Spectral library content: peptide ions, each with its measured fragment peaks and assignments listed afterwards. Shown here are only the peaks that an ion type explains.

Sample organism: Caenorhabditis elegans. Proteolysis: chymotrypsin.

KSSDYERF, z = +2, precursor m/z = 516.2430
<peaks>
101.107 = 30 = a1
136.075 = 53 = immonium Y
166.086 = 26 = y1
265.118 = 24 = internal-YE-CO
290.098 = 28 = internal-SSD
293.113 = 28 = internal-YE
305.160 = 47 = y2-NH3
322.187 = 104 = y2
418.193 = 27 = b4
451.229 = 23 = y3
453.162 = 18 = internal-SSDY
507.239 = 25 = precursor-H2O++
597.268 = 19 = y4-NH3
614.294 = 403 = y4
729.321 = 108 = y5
816.354 = 362 = y6
866.403 = 18 = b7
885.375 = 67 = y7-H2O
903.385 = 999 = y7
</peaks>
Confidence: firm

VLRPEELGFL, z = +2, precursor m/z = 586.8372
<peaks>
120.081 = 865 = immonium F
132.101 = 225 = y1
143.117 = 16 = internal-LG-CO
171.113 = 47 = internal-LG
177.102 = 198 = internal-GF-CO
185.165 = 98 = a2
199.108 = 33 = internal-PE-CO
205.097 = 262 = internal-GF
213.160 = 46 = b2
227.103 = 47 = internal-PE
279.170 = 152 = y2
318.181 = 249 = y3-H2O
356.146 = 60 = internal-PEE
369.261 = 137 = b3
447.755 = 101 = b8++
595.358 = 82 = b5
696.405 = 120 = a6
724.399 = 416 = b6
809.488 = 97 = a7
837.484 = 129 = b7
866.509 = 146 = a8
894.504 = 999 = b8
960.517 = 36 = y8
1013.578 = 322 = a9
1041.572 = 171 = b9
1073.598 = 23 = y9
</peaks>
Confidence: firm

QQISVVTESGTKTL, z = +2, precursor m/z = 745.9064
<peaks>
215.139 = 202 = y2-H2O
233.150 = 150 = y2
239.114 = 905 = b2-H2O
257.125 = 999 = b2
318.129 = 127 = internal-TES
352.198 = 418 = b3-H2O
361.245 = 451 = y3
439.232 = 301 = b4-H2O
538.300 = 201 = b5-H2O
606.347 = 328 = y6
637.367 = 347 = b6-H2O
836.438 = 641 = y8
935.505 = 408 = y9
1011.515 = 129 = b10-H2O
1103.588 = 212 = y11-H2O
1112.557 = 185 = b11-H2O
1121.605 = 475 = y11
1234.689 = 171 = y12
1362.744 = 130 = y13
</peaks>
Confidence: firm